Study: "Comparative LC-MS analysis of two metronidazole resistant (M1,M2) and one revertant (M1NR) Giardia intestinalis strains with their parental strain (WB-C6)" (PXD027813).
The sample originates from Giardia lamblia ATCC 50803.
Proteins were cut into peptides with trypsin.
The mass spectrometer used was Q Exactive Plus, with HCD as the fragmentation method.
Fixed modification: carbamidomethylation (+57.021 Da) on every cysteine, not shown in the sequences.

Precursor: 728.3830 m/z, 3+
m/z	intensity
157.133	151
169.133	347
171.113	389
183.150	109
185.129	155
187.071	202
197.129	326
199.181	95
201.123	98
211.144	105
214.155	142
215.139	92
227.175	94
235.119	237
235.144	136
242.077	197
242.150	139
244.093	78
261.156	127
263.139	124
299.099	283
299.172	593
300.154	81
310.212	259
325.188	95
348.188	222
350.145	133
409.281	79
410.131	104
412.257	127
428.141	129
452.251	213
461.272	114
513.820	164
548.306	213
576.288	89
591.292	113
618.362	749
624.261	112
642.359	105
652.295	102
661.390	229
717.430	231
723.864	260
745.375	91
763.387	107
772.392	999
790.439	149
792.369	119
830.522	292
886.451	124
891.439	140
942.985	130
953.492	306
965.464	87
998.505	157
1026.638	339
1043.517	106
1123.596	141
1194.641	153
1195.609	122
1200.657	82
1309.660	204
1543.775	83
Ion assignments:
  261.156 y(3)
  348.188 y(4)
  461.272 y(5)
  548.306 y(6)
  661.390 y(7)
  790.439 y(8)
  953.492 y(9)
  1123.596 y(11)
  1194.641 y(12)
  1309.660 y(13)
  723.864 y(14)^2
  1543.775 y(15)
  772.392 y(15)^2
  886.451 y(17)^2
  942.985 y(18)^2
  171.113 b(2)
  299.172 b(3)
  412.257 b(4)
  763.387 y(15)-H2O^2
  998.505 y(19)-NH3^2
  1043.517 b(10)-NH3
  187.071 int DA
  199.181 int II-CO
  201.123 int LS
  214.155 int IQ-CO
  227.175 int II
  235.119 int PH
  242.150 int IQ
  244.093 int DAG
  350.145 int DPH
  591.292 int PHDAGI
Match: GIQIIDPHDAGIYELSLSGGK
Estimated confidence: 0.99
Runners-up: nothing close
Formula: C97H155N25O32
Precursor error: +0.1 ppm
Intensity explained: 52%
Cleavages seen: 15 of 20
Source protein: Phosphoglucomutase (GL50803_0017254, E2RU18)
Position in protein: 170-190
Taxon: Giardia intestinalis
Precursor neutral mass: 2182.127 Da
Specificity: one end was not made by the enzyme